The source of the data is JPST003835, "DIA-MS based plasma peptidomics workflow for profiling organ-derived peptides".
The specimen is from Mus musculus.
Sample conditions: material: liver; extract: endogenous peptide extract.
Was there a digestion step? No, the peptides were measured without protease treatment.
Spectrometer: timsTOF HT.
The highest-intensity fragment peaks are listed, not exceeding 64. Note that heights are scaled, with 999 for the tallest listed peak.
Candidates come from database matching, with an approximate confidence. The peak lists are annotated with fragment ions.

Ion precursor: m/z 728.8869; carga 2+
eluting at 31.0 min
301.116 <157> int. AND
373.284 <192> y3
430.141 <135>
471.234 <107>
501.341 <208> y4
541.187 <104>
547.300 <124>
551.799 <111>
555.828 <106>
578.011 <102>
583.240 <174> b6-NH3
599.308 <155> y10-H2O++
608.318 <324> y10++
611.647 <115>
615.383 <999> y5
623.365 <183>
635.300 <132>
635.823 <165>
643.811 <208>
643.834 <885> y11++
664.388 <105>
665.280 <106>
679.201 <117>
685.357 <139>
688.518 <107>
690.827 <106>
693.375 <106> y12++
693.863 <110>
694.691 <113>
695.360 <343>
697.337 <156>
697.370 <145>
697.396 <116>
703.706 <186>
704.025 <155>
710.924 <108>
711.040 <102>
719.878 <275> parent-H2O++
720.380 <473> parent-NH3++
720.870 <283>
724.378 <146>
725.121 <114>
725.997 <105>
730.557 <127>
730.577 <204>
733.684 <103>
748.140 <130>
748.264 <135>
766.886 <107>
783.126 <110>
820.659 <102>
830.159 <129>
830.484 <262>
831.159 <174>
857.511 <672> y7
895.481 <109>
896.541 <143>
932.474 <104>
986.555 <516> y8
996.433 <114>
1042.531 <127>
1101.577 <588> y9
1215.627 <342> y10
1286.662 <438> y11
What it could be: {"AVANDEELNQLLK": "99%"}
PTMs: none | Elemental formula: C62H105N17O23 | Calculated monoisotopic mass: 1455.7569 Da | Error: +1.6 ppm | Matched intensity: 50% | Bond coverage: 9 of 12 | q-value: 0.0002 | Order taken from the database: E7-L8, L11-K13